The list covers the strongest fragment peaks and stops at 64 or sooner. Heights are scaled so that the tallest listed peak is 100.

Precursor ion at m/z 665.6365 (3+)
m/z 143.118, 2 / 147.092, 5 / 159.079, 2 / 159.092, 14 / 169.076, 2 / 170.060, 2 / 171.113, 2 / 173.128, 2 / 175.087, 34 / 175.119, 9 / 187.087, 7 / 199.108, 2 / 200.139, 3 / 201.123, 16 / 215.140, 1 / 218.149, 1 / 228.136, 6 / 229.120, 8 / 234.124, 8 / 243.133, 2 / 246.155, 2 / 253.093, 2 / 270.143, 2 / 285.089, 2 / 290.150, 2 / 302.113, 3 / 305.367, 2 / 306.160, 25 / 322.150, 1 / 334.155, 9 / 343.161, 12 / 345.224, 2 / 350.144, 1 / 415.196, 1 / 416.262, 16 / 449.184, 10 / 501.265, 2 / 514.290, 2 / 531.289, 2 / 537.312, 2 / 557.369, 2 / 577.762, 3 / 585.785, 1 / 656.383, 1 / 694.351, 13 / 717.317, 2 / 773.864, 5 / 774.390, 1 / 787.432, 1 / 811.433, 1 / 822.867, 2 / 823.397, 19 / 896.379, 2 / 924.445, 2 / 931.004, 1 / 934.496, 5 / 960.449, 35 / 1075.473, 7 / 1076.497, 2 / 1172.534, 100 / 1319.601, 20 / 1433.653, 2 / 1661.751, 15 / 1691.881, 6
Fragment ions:
* 175.119 = y(1) +R
* 246.155 = y(2) +A
* 345.224 = y(3) +V
* 416.262 = y(4) +A
* 531.289 = y(5) +D
* 694.351 = y(6) +Y
* 823.397 = y(7) +E
* 960.449 = y(8) +H
* 1075.473 = y(9) +D
* 1319.601 = y(11) +FP
* 1433.653 = y(12) +N
* 717.317 = y(12)²⁺
* 773.864 = y(13)²⁺ +L
* 1661.751 = y(14) +D
* 334.155 = b(2) +FW
* 449.184 = b(3) +D
* 1172.534 = b(9)
* 822.867 = y(14)-NH3²⁺
* 577.762 = b(9)-H2O²⁺
* 306.160 = a(2)
* 143.118 = internal-AV-CO
* 171.113 = internal-AV
* 200.139 = internal-LN-CO
* 201.123 = internal-DL-CO
* 228.136 = internal-LN
* 229.120 = internal-DL
* 253.093 = internal-DH
* 302.113 = internal-WD
* 343.161 = internal-DLN
* 350.144 = internal-PDH
* 415.196 = internal-WDL
* 159.092 = W immonium
Sequence: FWDLNFPDHEYDAVAR - 0.99
Modifications: none
Elemental formula: C93H123N23O27
Theoretical neutral mass: 1993.8959 Da
Mass error: -4.1 ppm
Cleavages seen: 13 of 15
Species: Verticillium dahliae
Precursor neutral mass: 1993.888 Da

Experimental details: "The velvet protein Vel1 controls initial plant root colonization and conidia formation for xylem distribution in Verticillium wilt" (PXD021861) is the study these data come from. Species of origin: Verticillium dahliae JR2. Sample conditions: strain: JR2; material: mycelium; medium: potato dextrose medium; time: 72 h growth; extract: GFP-Trap affinity pull-down. Digestion: trypsin. Note that the instrument was Q Exactive HF. Fragment m/z values are singly charged equivalents where a charge could be assigned, and as recorded otherwise.